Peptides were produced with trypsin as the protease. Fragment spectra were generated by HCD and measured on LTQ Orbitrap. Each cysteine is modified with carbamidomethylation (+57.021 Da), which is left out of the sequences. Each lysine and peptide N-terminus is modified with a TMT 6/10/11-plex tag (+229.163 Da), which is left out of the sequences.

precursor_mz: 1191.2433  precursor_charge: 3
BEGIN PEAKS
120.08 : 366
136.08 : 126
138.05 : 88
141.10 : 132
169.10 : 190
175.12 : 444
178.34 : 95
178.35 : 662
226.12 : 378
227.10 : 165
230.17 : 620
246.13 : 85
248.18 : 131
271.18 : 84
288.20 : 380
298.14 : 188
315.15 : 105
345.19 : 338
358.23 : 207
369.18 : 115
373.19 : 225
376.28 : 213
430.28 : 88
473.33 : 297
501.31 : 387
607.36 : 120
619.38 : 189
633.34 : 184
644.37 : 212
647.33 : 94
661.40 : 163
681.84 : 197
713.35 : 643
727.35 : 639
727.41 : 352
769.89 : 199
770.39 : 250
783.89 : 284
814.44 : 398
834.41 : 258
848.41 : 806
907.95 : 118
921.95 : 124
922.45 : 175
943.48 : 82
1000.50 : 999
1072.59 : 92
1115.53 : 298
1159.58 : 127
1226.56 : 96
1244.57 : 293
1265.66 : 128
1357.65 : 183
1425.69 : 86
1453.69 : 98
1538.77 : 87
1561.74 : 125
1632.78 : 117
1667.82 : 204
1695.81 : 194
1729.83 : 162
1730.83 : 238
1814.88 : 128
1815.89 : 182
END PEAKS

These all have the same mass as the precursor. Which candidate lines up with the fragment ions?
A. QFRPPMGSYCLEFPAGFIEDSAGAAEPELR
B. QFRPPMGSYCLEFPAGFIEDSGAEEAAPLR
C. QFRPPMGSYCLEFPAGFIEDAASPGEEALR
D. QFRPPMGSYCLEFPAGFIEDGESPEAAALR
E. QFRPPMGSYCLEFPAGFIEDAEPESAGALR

Answer D: QFRPPMGSYCLEFPAGFIEDGESPEAAALR. b and y ion matches: 18 for A, 18 for B, 18 for C, 23 for D and 18 for E.

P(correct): 0.99
Ions assigned:
175.12,y1
288.20,y2
430.28,y4
501.31,y5
727.41,y7
814.44,y8
943.48,y9
1000.50,y10
1115.53,y11
1244.57,y12
1357.65,y13
1561.74,y15
1632.78,y16
1729.83,y17
358.23,b1
661.40,b3
647.33,b9^2+
1453.69,b10
727.35,b10^2+
783.89,b11^2+
1695.81,b12
848.41,b12^2+
921.95,b13^2+
271.18,y2-NH3
1226.56,y12-H2O
644.37,b3-NH3
1425.69,a10
1667.82,a12
141.10,int. PA-CO
169.10,int. PA
226.12,int. PAG
227.10,int. PE
298.14,int. PEA
369.18,int. PEAA
373.19,int. FPAG
120.08,Imm-F
136.08,Imm-Y
230.17,cleaved tag
922.45,b13^2+ 13C
1730.83,y17 13C